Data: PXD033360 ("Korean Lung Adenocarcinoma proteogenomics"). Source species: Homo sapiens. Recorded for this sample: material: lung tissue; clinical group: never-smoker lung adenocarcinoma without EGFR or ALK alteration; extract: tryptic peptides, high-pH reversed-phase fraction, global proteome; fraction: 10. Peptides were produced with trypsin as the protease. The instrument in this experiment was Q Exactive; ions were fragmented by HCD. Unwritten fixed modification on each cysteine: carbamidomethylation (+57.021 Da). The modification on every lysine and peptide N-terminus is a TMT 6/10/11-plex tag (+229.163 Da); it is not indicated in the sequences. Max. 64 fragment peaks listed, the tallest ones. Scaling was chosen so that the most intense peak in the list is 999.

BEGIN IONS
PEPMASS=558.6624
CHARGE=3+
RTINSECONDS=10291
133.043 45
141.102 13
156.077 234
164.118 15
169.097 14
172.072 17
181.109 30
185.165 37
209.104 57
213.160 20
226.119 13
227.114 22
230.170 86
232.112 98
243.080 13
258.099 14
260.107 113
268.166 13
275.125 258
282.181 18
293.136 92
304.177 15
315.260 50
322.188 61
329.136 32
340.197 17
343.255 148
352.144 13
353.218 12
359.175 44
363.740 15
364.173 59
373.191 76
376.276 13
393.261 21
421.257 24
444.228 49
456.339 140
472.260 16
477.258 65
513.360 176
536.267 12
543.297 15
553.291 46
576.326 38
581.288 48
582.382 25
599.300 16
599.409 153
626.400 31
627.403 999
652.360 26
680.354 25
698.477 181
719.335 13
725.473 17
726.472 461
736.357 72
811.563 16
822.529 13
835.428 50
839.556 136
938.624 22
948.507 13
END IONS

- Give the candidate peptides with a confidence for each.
  LLGNVLVCVLAHH - 99%

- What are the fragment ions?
  133.04 -> imm. C(cam), 156.08 -> y1, 172.07 -> internal-GN, 181.11 -> internal-AH-CO, 185.17 -> internal-VL-CO, 209.10 -> internal-AH, 213.16 -> internal-VL, 230.17 -> intact tag, 232.11 -> internal-VC-CO, 260.11 -> internal-VC, 275.13 -> y2-H2O, 293.14 -> y2, 315.26 -> a1, 322.19 -> internal-LAH, 343.26 -> b1, 359.18 -> internal-VCV, 364.17 -> y3, 373.19 -> internal-LVC, 421.26 -> internal-VLAH, 444.23 -> internal-CVLA, 456.34 -> b2, 472.26 -> internal-VLVC, 477.26 -> y4, 513.36 -> b3, 576.33 -> y5, 599.41 -> a4, 627.40 -> b4, 698.48 -> a5, 726.47 -> b5, 736.36 -> y6, 811.56 -> a6, 822.53 -> b6-NH3, 835.43 -> y7, 839.56 -> b6, 938.62 -> b7, 948.51 -> y8

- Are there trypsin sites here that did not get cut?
  The peptide contains none.

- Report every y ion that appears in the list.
  y1, y2, y3, y4, y5, y6, y7 and y8.